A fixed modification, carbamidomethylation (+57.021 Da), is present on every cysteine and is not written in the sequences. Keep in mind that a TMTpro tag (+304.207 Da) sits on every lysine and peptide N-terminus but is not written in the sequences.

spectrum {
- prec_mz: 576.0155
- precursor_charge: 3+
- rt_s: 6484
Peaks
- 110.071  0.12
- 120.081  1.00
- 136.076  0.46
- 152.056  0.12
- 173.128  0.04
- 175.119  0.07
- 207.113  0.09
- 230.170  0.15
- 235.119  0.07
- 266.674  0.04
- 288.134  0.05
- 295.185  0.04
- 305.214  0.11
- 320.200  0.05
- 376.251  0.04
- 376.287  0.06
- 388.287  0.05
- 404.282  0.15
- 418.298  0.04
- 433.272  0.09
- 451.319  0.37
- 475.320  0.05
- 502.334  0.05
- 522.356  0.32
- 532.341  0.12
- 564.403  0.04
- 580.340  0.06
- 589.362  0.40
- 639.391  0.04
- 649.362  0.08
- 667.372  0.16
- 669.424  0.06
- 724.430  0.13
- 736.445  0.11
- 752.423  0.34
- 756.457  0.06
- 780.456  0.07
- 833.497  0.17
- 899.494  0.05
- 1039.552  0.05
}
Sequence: QFSILPPHILTR (prob. 99%)
Theoretical neutral mass: 1725.0262 Da | Precursor error: -0.9 ppm | Cleavages seen: 9 of 11 | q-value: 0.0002 | Protein match: Activating signal cointegrator 1 complex subunit 3 (ASCC3, Q8N3C0) | Protein positions: 1129-1140 | Species: Homo sapiens | Measured neutral mass: 1725.025 Da
Fragment ions:
ion	m/z
immonium F	120.081
y7	833.497
b3	667.372
immonium H	110.071
intact tag	305.214
y6	736.445
b1	433.272
b3-H2O	649.362
b4	780.456
y1	175.119
b2	580.340
y4	502.334
y5 2+	320.200
y5	639.391

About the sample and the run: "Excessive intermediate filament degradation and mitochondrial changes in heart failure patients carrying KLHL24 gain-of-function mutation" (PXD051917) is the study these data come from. Sample source (organism): Homo sapiens. Peptides were generated by digestion with trypsin. MS/MS on Orbitrap Exploris 480, fragmentation by HCD.